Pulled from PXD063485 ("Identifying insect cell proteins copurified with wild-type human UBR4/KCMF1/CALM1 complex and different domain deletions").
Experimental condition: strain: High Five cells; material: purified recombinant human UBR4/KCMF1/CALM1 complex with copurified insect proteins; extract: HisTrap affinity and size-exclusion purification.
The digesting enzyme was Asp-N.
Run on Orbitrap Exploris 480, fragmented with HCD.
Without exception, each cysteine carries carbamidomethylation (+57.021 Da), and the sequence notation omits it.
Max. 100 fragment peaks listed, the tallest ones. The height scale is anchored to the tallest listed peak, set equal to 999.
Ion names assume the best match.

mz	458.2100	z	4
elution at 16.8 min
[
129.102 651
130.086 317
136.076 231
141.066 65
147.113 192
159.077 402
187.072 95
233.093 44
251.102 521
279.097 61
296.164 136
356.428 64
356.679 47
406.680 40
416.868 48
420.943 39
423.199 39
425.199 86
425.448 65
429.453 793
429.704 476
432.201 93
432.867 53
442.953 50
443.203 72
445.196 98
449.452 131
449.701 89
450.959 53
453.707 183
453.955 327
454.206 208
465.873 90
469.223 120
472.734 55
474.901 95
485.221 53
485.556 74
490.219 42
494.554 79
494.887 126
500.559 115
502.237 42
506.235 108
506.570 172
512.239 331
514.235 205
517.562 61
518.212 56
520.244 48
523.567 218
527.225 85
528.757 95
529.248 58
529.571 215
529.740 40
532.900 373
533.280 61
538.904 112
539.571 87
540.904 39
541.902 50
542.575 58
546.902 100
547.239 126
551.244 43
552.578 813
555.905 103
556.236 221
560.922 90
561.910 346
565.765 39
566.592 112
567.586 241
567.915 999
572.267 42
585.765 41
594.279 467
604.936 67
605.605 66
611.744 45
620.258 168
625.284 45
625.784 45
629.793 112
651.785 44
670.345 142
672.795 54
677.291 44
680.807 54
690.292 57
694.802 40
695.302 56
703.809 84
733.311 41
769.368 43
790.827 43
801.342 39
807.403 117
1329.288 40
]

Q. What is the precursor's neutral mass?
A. 1828.811 Da; that is (m/z − 1.00728) times 4.

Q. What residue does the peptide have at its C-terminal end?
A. K (lysine).

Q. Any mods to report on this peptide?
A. No reportable modification.

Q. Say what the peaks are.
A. y1 +K (147.113) | y5²⁺ (296.164) | y12³⁺ (474.901) | y12⁴⁺ (356.428) | y14³⁺ +YE (572.267) | y14⁴⁺ (429.453) | b2 +DY (279.097) | b10²⁺ (620.258) | b11³⁺ +R (465.873) | b12³⁺ +S (494.887) | b13³⁺ +N (532.900) | b14³⁺ +S (561.910) | y1-H2O (129.102) | y1-NH3 (130.086) | y11-NH3²⁺ (625.284) | b10-NH3²⁺ (611.744) | b12-NH3²⁺ (733.311) | a2 (251.102) | precursor-H2O⁴⁺ (453.707) | precursor-NH3⁴⁺ (453.955) | imm(Y) (136.076) | y12⁴⁺ M+1 (356.679) | y14⁴⁺ M+1 (429.704) | precursor-NH3⁴⁺ M+1 (454.206) | y11-NH3²⁺ M+1 (625.784)

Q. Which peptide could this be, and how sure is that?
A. DYERSGREMDRSNSK
Confidence: almost certain